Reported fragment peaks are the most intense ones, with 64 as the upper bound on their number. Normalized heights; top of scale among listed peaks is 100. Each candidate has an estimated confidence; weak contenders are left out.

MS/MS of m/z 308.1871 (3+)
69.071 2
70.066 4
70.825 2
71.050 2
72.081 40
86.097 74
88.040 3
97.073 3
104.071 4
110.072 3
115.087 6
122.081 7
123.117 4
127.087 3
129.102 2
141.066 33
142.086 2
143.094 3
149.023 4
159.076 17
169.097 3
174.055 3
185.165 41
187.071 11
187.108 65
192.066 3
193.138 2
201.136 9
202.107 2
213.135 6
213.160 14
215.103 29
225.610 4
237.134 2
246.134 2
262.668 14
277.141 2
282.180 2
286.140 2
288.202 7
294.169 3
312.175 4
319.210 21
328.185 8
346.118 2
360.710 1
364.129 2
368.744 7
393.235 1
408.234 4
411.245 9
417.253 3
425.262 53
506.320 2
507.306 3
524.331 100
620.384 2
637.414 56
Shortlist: {"ADVIVHRL": "75%", "ADVLVHRL": "25%"}
I/L variants: identical fragment masses.
Assigned peaks (best match): 288.202 y2+ | 425.262 y3+ | 213.135 y3++ | 524.331 y4+ | 262.668 y4++ | 637.414 y5+ | 319.210 y5++ | 368.744 y6++ | 187.071 b2+ | 286.140 b3+ | 408.234 y3-NH3+ | 506.320 y4-H2O+ | 507.306 y4-NH3+ | 620.384 y5-NH3+ | 417.253 y7-H2O++ | 159.076 a2+ | 185.165 VI-CO internal | 187.108 DV-CO internal | 213.160 VI internal | 215.103 DV internal | 237.134 VH internal | 294.169 HR internal | 328.185 DVI internal | 393.235 VHR internal | 72.081 Imm-V | 86.097 Imm-L/I | 88.040 Imm-D | 110.072 Imm-H

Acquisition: The sample originates from Homo sapiens. Sample conditions: strain: HMy2.C1R transfected with HLA-B*40:02; material: B lymphoblastoid cells; extract: HLA class I-bound peptides (W6/32 immunoaffinity, acid elution). The workflow contained no protease digestion step. Data were collected with HCD fragmentation on Q Exactive.